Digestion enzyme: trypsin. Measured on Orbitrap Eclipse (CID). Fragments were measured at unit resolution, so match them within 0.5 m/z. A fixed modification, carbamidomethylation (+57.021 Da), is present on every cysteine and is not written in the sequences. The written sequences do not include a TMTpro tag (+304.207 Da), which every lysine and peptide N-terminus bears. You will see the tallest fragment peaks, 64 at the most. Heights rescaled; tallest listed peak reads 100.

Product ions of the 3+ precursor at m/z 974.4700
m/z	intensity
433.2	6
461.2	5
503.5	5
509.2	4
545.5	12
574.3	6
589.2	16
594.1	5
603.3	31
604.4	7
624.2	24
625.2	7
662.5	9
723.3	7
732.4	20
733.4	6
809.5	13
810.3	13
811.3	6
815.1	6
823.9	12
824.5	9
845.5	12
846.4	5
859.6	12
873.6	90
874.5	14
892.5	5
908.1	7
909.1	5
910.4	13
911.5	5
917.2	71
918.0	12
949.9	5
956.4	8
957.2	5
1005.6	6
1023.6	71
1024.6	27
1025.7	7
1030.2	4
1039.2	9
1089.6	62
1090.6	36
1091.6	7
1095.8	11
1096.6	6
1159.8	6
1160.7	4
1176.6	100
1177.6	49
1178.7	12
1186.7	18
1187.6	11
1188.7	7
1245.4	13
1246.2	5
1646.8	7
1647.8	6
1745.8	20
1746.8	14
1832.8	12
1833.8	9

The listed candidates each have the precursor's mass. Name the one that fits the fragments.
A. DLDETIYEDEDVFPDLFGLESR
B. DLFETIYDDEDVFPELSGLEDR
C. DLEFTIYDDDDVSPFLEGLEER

C fits best.

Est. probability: 99%
Fragment ions: {"433.2": "y3", "545.5": "y9(2+)", "589.2": "y10(2+)", "603.3": "y5", "604.4": "y5 M+1", "662.5": "b3", "732.4": "y6", "733.4": "y6 M+1", "809.5": "b4", "815.1": "b11-H2O(2+)", "823.9": "b11(2+)", "845.5": "y7", "846.4": "y7 M+1", "859.6": "y15-H2O(2+)", "873.6": "b12(2+)", "892.5": "b5-H2O", "908.1": "b13-H2O(2+)", "910.4": "b5", "911.5": "b5 M+1", "917.2": "b13(2+)", "949.9": "y16(2+)", "956.4": "b14-H2O(2+)", "1005.6": "b6-H2O", "1023.6": "b6", "1024.6": "b6 M+1", "1030.2": "b15-H2O(2+)", "1039.2": "b15(2+)", "1089.6": "y9", "1090.6": "y9 M+1", "1095.8": "b16(2+)", "1176.6": "y10", "1177.6": "y10 M+1", "1186.7": "b7", "1187.6": "b7 M+1", "1245.4": "b19(2+)", "1646.8": "b11", "1647.8": "b11 M+1", "1745.8": "b12", "1746.8": "b12 M+1", "1832.8": "b13", "1833.8": "b13 M+1"}